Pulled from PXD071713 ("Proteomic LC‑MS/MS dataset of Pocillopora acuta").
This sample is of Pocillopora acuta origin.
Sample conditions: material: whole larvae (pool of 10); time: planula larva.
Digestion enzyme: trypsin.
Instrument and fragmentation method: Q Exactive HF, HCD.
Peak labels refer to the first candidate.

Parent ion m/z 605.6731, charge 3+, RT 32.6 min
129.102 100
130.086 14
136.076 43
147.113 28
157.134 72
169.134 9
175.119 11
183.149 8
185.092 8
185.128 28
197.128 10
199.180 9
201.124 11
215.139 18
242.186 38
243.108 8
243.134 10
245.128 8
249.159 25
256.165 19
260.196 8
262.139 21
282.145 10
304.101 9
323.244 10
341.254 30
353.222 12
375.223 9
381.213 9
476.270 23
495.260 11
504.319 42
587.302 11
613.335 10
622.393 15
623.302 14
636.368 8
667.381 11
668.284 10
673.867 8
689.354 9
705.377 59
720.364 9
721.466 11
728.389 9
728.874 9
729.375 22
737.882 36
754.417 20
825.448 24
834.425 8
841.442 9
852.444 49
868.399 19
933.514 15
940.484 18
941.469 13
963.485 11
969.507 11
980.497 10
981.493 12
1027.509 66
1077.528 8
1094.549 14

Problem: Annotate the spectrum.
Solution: 147.113 (y(1)+ +K) | 262.139 (y(2)+ +D) | 375.223 (y(3)+ +L) | 476.270 (y(4)+ +T) | 705.377 (y(6)+ +TQ) | 852.444 (y(7)+ +F) | 980.497 (y(8)+ +Q) | 1094.549 (y(9)+ +N) | 689.354 (y(12)++ +PSV) | 737.882 (y(13)++ +P) | 242.186 (b(2)+ +LK) | 341.254 (b(3)+ +V) | 622.393 (b(6)+ +PPS) | 721.466 (b(7)+ +V) | 129.102 (y(1)-H2O+) | 130.086 (y(1)-NH3+) | 587.302 (y(5)-NH3+) | 834.425 (y(7)-H2O+) | 963.485 (y(8)-NH3+) | 1077.528 (y(9)-NH3+) | 728.874 (y(13)-H2O++) | 729.375 (y(13)-NH3++) | 323.244 (b(3)-H2O+) | 282.145 (internal PPS) | 381.213 (internal VPPS) | 981.493 (y(8)+ 13C)

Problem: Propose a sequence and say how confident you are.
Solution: LKVPPSVNQFTQTLDK
Estimated probability: 0.99

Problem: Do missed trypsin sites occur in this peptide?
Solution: Yes: after K2 (1 in all).